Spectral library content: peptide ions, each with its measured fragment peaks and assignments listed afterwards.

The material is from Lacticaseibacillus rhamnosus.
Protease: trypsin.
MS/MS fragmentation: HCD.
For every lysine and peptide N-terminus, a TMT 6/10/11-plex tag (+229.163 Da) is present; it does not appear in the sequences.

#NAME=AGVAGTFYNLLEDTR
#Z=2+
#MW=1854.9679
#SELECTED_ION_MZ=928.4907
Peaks
112.09 : 0.023 imm(R-NH3)
120.08 : 0.039 imm(F)
122.79 : 0.023
136.08 : 0.059 imm(Y)
158.09 : 0.027 y1-NH3
175.12 : 0.126 y1
176.16 : 0.029
188.16 : 0.048
191.86 : 0.024
191.87 : 0.026
228.89 : 0.068
230.17 : 0.253 cleaved tag
250.61 : 0.036
259.14 : 0.063 y2-NH3
273.21 : 0.072 a1
276.17 : 1.000 y2
278.11 : 0.027 YN internal
301.21 : 0.168 b1
330.23 : 0.025 a2
358.23 : 0.154 b2
391.19 : 0.090 y3
408.23 : 0.027
429.30 : 0.123 a3
457.30 : 0.217 b3
491.18 : 0.042
500.34 : 0.021 a4
520.24 : 0.025 y4
528.34 : 0.134 b4
585.36 : 0.061 b5
612.34 : 0.025
633.32 : 0.034 y5
658.41 : 0.025 a6
686.40 : 0.090 b6
746.41 : 0.033 y6
761.34 : 0.031
767.43 : 0.037
833.47 : 0.110 b7
860.44 : 0.027
906.48 : 0.050
919.49 : 0.039 precursor-H2O^2
919.98 : 0.098 precursor-NH3^2
996.54 : 0.063 b8
1023.51 : 0.029 y8
1110.58 : 0.118 b9
1170.58 : 0.034 y9
1223.66 : 0.063 b10
1271.62 : 0.022 y10
1325.32 : 0.020
1328.65 : 0.104 y11
1336.74 : 0.027 b11
1337.76 : 0.031 b11+i
1399.69 : 0.143 y12
1465.79 : 0.031 b12
1498.76 : 0.021 y13
1555.78 : 0.085 y14
1556.78 : 0.090 y14+i
1563.79 : 0.023 b13-NH3
1580.82 : 0.179 b13
1626.81 : 0.029
1627.83 : 0.055
1680.84 : 0.030
1681.84 : 0.050
1697.85 : 0.103
1698.85 : 0.341
$$$$
Confidence: very high

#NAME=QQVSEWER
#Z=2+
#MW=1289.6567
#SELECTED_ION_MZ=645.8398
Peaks
122.83 : 0.038
122.84 : 0.070
125.95 : 0.046
158.09 : 0.081 y1-NH3
159.09 : 0.224 imm(W)
175.12 : 0.627 y1
175.16 : 0.053
176.16 : 0.061
188.16 : 0.071
190.35 : 0.040
190.36 : 0.049
191.93 : 0.068
191.96 : 0.041
228.89 : 0.119
230.17 : 0.429 cleaved tag
250.69 : 0.082
250.70 : 0.062
269.12 : 0.075
287.13 : 0.096 y2-NH3
330.23 : 0.112 a1
341.22 : 0.037
358.23 : 0.225 b1
359.21 : 0.074
376.27 : 0.070
458.29 : 0.039 a2
473.21 : 0.059 y3-NH3
477.15 : 0.042
486.29 : 0.200 b2
487.31 : 0.108
490.24 : 0.231 y3
491.37 : 0.132
544.29 : 0.053
557.36 : 0.048 a3
585.36 : 0.151 b3
588.32 : 0.052
603.40 : 0.040
636.83 : 0.049 precursor-H2O^2
637.32 : 0.217 precursor-NH3^2
672.39 : 0.100 b4
706.31 : 0.077 y5
761.40 : 0.097
761.48 : 0.042
767.68 : 0.057
767.77 : 0.160
773.44 : 0.130 a5
801.43 : 0.456 b5
805.38 : 0.106 y6
933.44 : 0.160 y7
959.52 : 0.054 a6
987.51 : 0.188 b6
1044.47 : 0.052
1049.13 : 0.054
1061.50 : 0.117
1115.52 : 0.097
1116.54 : 0.211
1131.66 : 0.067
1132.53 : 0.410
1132.66 : 0.122
1133.54 : 1.000
1135.56 : 0.071
1136.61 : 0.049
1161.98 : 0.038
1325.31 : 0.051
1325.49 : 0.047
$$$$
Confidence: very high

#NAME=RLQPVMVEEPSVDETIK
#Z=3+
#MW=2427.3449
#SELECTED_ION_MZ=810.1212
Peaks
122.83 : 0.113
167.08 : 0.093 PS-H2O internal
172.09 : 0.144
185.09 : 0.172 PS internal
190.35 : 0.093
191.91 : 0.114
191.93 : 0.118
191.94 : 0.122
199.05 : 0.186
228.89 : 0.226
230.17 : 0.152 cleaved tag
250.68 : 0.084
250.70 : 0.108
266.15 : 0.083
314.21 : 0.086 b3^2
336.70 : 0.114
358.70 : 0.113
376.28 : 0.597 y1
398.27 : 0.103
399.19 : 0.144 PSVD internal
412.27 : 0.230 b5^2
430.29 : 0.103
477.79 : 0.362 b6^2
487.24 : 0.087
487.28 : 0.145
489.36 : 0.308 y2
491.33 : 0.119
491.37 : 0.120
501.32 : 0.197
513.33 : 0.145
518.35 : 0.216
527.33 : 0.343 b7^2
559.32 : 0.301 y8^2
577.85 : 0.141
590.41 : 0.406 y3
591.85 : 0.685 b8^2
627.41 : 0.092 b3
642.37 : 0.139
642.87 : 0.172
656.37 : 1.000 b9^2
704.89 : 0.141 b10^2
719.45 : 0.398 y4
739.41 : 0.144 b11-H2O^2
748.41 : 0.340 b11^2
761.39 : 0.174
767.76 : 0.244
804.12 : 0.113 precursor-H2O^3
804.45 : 0.193 precursor-NH3^3
834.48 : 0.565 y5
855.46 : 0.220 b13^2
933.55 : 0.178 y6
955.57 : 0.123
964.47 : 0.123
1020.58 : 0.164 y7
1025.65 : 0.088 a7
1053.64 : 0.113 b7
1117.63 : 0.486 y8
1137.12 : 0.114
1182.69 : 0.193 b8
1283.73 : 0.154 a9
1311.74 : 0.352 b9
1325.47 : 0.135
1353.57 : 0.114
1669.20 : 0.088
$$$$
Confidence: very high

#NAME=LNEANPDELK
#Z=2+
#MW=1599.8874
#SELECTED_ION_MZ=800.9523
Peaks
122.81 : 0.086
122.82 : 0.105
151.63 : 0.107
151.65 : 0.072
175.12 : 0.096
188.16 : 0.079
190.32 : 0.104
190.33 : 0.075
191.91 : 0.168
191.92 : 0.076
191.93 : 0.105
228.89 : 0.148
230.17 : 0.784 cleaved tag
232.14 : 0.071
250.66 : 0.194
250.70 : 0.087
315.26 : 0.101 a1
331.22 : 0.158
343.25 : 0.263 b1
359.21 : 0.281
376.28 : 0.259 y1
430.25 : 0.094
457.29 : 0.104 b2
487.20 : 0.104
489.36 : 0.117 y2
491.27 : 0.179
491.32 : 0.117
498.24 : 0.121
558.34 : 0.094 a3
586.34 : 0.197 b3
618.40 : 0.324 y3
657.37 : 0.194 b4
754.40 : 0.102 b5-NH3
761.23 : 0.112
767.63 : 0.298
767.70 : 0.084
767.83 : 0.074
771.42 : 0.333 b5
778.39 : 0.133
791.40 : 0.144
791.89 : 0.125
792.45 : 0.384 precursor-NH3^2
792.93 : 0.194
830.48 : 0.378 y5
944.52 : 0.146 y6
983.50 : 0.242 b7
994.49 : 0.127
1015.56 : 0.122 y7
1094.55 : 0.078 b8-H2O
1096.55 : 0.072
1112.54 : 0.136 b8
1169.55 : 0.141
1170.56 : 0.146
1241.60 : 0.253
1258.63 : 0.144 y9
1325.20 : 0.181
1353.38 : 0.113
1370.63 : 0.076
1411.46 : 0.077
1424.65 : 0.094
1441.67 : 0.607
1442.67 : 1.000
1443.72 : 0.583
1444.78 : 0.322
$$$$
Confidence: very high

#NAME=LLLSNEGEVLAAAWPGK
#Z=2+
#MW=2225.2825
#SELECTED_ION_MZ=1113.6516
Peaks
122.82 : 0.313
122.83 : 0.273
122.84 : 0.173
151.63 : 0.231
190.28 : 0.175
190.31 : 0.180
190.34 : 0.172
191.91 : 0.407
191.92 : 0.266
191.93 : 0.150
213.76 : 0.149
228.89 : 0.793
230.17 : 0.379 cleaved tag
246.06 : 0.152
248.58 : 0.202
248.61 : 0.159
250.65 : 0.305
250.67 : 0.409
343.25 : 0.172 b1
375.99 : 0.146
456.34 : 0.315 b2
477.15 : 0.238
487.20 : 0.449
487.30 : 0.190
491.26 : 0.239
491.30 : 0.531
491.37 : 0.268
513.82 : 0.138
530.35 : 1.000 y3
569.42 : 0.208 b3
716.43 : 0.351 y4
761.25 : 0.417
767.63 : 0.505
767.72 : 0.369
767.76 : 0.235
787.47 : 0.207 y5
899.54 : 0.202 b6
973.84 : 0.169
1086.61 : 0.183
1161.58 : 0.291
1184.68 : 0.279 b9
1297.77 : 0.239 b10
1325.35 : 0.237
1353.27 : 0.229
1419.14 : 0.163
1510.87 : 0.278 b13
1511.85 : 0.178
1613.30 : 0.174
1617.71 : 0.185
1695.29 : 0.157
2032.06 : 0.262
2107.15 : 0.177
$$$$
Confidence: very high

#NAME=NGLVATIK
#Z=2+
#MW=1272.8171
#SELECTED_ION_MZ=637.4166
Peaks
124.08 : 0.048
175.16 : 0.037
176.16 : 0.097
188.16 : 0.056
191.94 : 0.025
199.11 : 0.030
227.10 : 0.036
230.17 : 0.614 cleaved tag
247.20 : 0.031
316.22 : 0.050 a1
336.76 : 0.044
344.21 : 0.191 b1
350.76 : 0.032
358.23 : 0.050
376.28 : 0.483 y1
401.23 : 0.180 b2
432.29 : 0.037
486.32 : 0.144 a3
489.36 : 0.196 y2
491.29 : 0.041
514.32 : 0.411 b3
518.31 : 0.195
546.83 : 0.048
575.34 : 0.029
583.35 : 0.067
583.85 : 0.097
585.39 : 0.043 a4
587.43 : 0.040
590.41 : 0.203 y3
597.35 : 0.063
613.39 : 0.329 b4
615.40 : 0.101
618.41 : 0.049
622.38 : 0.044
628.41 : 0.160 precursor-H2O^2
628.90 : 0.313 precursor-NH3^2
630.72 : 0.036
631.05 : 0.038
631.39 : 0.033
661.44 : 0.368 y4
684.42 : 0.211 b5
710.90 : 0.029
715.45 : 0.140
741.44 : 0.026
760.51 : 0.263 y5
767.60 : 0.036
767.71 : 0.035
785.47 : 0.197 b6
873.52 : 0.034
873.60 : 0.042 y6
875.52 : 0.031
876.01 : 0.128
876.51 : 0.176
880.55 : 0.052 b7-H2O
898.56 : 0.112 b7
916.57 : 0.041
930.62 : 0.140 y7
1035.63 : 0.030
1044.66 : 0.149
1045.68 : 0.054
1097.69 : 0.025
1098.68 : 0.098
1115.70 : 0.469
1116.70 : 1.000
$$$$
Confidence: very high